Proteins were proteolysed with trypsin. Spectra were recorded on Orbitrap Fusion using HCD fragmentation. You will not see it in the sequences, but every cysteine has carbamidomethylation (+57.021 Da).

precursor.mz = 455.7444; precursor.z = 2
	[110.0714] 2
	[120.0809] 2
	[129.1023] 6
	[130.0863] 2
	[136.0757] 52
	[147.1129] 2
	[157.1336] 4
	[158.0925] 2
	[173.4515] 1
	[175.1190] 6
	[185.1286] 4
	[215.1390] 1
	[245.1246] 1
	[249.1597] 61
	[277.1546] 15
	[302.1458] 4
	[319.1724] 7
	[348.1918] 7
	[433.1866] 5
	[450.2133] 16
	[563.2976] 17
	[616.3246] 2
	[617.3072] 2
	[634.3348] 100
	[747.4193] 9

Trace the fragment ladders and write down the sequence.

At charge 2+, a precursor m/z of 455.7444 gives a neutral mass of 909.474 Da.

We read the y series from the C-terminus, starting from water plus a proton (19.018):
y1 175.1190: +156.1012 = R
y3 319.1724: +144.0534 = a gap that fits G + S (order open)
y4 450.2133: +131.0409 = M
y5 563.2976: +113.0843 = L/I
y6 634.3348: +71.0372 = A
y7 747.4193: +113.0845 = L/I
From the last y ion to the whole peptide (MH+): 163.06 = Y

b ions read from the N-terminal end; the starting point is a proton (1.007):
b2 277.1546: +276.1473 = a gap that fits L/I + Y (order open)
b3 348.1918: +71.0372 = A

Combined: YLALM{144.0534}R. These steps give only the mass of each gap. Each L may be isoleucine.

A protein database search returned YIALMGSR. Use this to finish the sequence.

144.0534 = GS (calculated 144.053)
Its calculated mass is 909.474 Da, and the precursor gives 909.474.

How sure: high, 99%
Fragment assignments:
mz,ion
136.0757,imm. Y
157.1336,int(IA-CO)
158.0925,y1-NH3
175.1190,y1
185.1286,int(IA)
245.1246,y2-NH3
249.1597,a2
277.1546,b2
302.1458,y3-NH3
319.1724,y3
348.1918,b3
433.1866,y4-NH3
450.2133,y4
563.2976,y5
616.3246,y6-H2O
617.3072,y6-NH3
634.3348,y6
747.4193,y7